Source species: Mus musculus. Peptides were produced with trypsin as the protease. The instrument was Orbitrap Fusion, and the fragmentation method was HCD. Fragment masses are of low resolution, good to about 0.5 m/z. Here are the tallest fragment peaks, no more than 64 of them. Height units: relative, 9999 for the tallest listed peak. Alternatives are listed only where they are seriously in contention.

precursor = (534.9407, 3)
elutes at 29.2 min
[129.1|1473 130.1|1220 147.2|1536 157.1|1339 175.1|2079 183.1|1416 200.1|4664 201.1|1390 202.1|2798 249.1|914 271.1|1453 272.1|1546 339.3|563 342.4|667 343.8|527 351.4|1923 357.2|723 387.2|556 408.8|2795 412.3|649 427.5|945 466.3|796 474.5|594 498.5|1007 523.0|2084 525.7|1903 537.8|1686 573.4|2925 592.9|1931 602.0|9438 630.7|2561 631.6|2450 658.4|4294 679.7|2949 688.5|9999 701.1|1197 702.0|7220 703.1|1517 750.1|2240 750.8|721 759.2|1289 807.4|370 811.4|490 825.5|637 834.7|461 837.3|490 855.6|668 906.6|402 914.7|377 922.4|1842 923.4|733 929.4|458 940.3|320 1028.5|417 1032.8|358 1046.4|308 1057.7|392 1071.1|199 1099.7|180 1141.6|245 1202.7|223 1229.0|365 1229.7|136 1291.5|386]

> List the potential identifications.
AEAQSGTGQLQEQKK [high]

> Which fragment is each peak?
129.1  y1-H2O
147.2  y1
183.1  b2-H2O
202.1  y3++
272.1  b3
387.2  y6++
602.0  y11++
702.0  y13++

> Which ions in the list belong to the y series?
y1, y3, y6, y11 and y13.

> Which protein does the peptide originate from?
AP-4 complex accessory subunit RUSC1 (Rusc1, Q8BG26), residues 464 to 478.

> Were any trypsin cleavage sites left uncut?
Missed cleavages: 1; C-terminal to K14.

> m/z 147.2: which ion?
m/z 147.2 is assigned as y1, that is, the last residue (K), charge 1+.